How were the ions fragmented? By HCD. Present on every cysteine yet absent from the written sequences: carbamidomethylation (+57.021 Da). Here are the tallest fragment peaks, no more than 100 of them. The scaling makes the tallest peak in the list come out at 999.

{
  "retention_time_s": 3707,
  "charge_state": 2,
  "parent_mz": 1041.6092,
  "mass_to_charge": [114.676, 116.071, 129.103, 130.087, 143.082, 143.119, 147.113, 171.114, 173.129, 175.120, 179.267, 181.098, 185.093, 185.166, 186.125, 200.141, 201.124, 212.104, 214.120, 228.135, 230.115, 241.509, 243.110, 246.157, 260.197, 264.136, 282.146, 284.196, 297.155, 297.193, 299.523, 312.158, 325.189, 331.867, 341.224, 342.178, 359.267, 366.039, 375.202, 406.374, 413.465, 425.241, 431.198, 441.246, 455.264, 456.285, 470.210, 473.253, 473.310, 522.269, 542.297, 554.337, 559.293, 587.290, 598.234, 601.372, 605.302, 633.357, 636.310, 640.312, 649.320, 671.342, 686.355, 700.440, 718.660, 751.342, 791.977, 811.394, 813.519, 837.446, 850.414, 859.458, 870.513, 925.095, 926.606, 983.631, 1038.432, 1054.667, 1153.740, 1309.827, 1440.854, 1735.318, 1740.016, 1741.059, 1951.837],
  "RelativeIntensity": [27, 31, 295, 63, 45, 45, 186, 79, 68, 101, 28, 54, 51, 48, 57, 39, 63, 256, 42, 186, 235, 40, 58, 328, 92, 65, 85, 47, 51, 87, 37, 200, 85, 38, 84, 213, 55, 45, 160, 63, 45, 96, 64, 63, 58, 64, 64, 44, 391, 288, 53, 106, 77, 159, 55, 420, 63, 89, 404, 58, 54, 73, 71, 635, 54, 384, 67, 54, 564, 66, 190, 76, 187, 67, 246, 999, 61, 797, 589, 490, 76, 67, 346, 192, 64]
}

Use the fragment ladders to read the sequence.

The precursor appears at m/z 1041.6092 with charge 2+; its neutral mass is 2081.204 Da.

y series, read from the C-terminus, beginning at water plus a proton (19.018):
y1 147.113: +128.095 = K
y2 260.197: +113.084 = L/I
y3 359.267: +99.070 = V
y4 473.310: +114.043 = N
y5 601.372: +128.062 = Q
y6 700.440: +99.068 = V
y7 813.519: +113.079 = L/I
y8 926.606: +113.087 = L/I
y9 983.631: +57.025 = G
y10 1054.667: +71.036 = A
y11 1153.740: +99.073 = V
y(n) 1309.827: +156.087 = a gap that could be R, or G + V
y(n) 1740.016: +430.189 = a gap, left open
Delta (MH+ - last y): 342.20 = a gap that could be R + W

Starting from a proton (1.007), the b series reads from the N-terminus:
b2 143.082: +142.075 = a gap consistent with A + A
b3 230.115: +87.033 = S

Across the two ladders, b 230.115 to the complement of y 1740.016: 113.09 = L/I

The steps fix <142.075>SL<430.189><156.087>VAGLLVQNVLK, where a mass stands for residues that they leave open. Mass does not tell L from I, so L stands for either.

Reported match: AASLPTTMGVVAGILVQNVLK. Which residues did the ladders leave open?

AA weighs 142.074, for the gap of 142.075.
PTTM weighs 430.189, for the gap of 430.189.
GV weighs 156.090, for the gap of 156.087.
Total: 2081.192 Da calculated, 2081.204 Da from the precursor.

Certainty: 99%
Peak assignments:
- 129.10: y1-H2O
- 130.09: y1-NH3
- 143.08: b2
- 143.12: int(VA-CO)
- 147.11: y1
- 171.11: int(VA)
- 173.13: int(SL-CO)
- 186.13: int(NV-CO)
- 200.14: int(VQ-CO)
- 201.12: int(SL)
- 212.10: b3-H2O
- 214.12: int(NV)
- 228.14: int(VQ)
- 230.12: b3
- 243.11: int(QN)
- 260.20: y2
- 284.20: int(GIL)
- 325.19: b4-H2O
- 342.18: int(VQN)
- 359.27: y3
- 431.20: int(PTTM)
- 441.25: int(VQNV)
- 455.26: int(LVQN)
- 456.29: y4-NH3
- 473.31: y4
- 587.29: int(PTTMGV)
- 601.37: y5
- 700.44: y6
- 813.52: y7
- 870.51: y17^2+
- 926.61: y8
- 983.63: y9
- 1054.67: y10
- 1153.74: y11
- 1309.83: y13
- 1740.02: y17